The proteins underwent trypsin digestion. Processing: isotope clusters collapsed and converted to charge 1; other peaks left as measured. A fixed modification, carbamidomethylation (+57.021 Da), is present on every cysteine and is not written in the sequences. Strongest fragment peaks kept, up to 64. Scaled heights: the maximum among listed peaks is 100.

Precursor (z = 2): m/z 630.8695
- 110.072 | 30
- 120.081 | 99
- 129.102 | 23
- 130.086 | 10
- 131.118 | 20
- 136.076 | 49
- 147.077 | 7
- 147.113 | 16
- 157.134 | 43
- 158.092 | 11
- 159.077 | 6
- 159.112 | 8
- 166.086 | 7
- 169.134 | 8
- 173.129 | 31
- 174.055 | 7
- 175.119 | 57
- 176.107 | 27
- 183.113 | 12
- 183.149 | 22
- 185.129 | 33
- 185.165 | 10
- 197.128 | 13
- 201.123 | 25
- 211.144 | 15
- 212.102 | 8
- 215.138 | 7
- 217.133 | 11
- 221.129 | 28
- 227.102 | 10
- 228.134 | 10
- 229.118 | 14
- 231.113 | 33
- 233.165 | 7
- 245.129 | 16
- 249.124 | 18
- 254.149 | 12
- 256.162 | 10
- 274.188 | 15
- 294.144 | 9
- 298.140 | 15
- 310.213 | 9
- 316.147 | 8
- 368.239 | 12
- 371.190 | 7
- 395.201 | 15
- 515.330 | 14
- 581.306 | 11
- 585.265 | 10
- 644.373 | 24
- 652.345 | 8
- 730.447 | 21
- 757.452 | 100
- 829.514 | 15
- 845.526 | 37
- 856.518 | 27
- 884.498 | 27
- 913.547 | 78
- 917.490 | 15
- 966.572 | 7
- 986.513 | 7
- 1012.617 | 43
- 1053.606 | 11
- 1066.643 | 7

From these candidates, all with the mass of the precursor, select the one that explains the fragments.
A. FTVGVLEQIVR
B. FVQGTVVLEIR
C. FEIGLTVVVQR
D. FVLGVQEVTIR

A.

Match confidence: confident, 99%
Fragment assignments: immonium F = 120.081, y1-NH3 = 158.092, internal TV-CO = 173.129, y1 = 175.119, internal TV-H2O = 183.113, internal TV = 201.123, a2 = 221.129, b2-H2O = 231.113, b2 = 249.124, y2 = 274.188, internal LEQ = 371.190, y4 = 515.330, y5 = 644.373, y6 = 757.452, y7 = 856.518, y8 = 913.547, y9 = 1012.617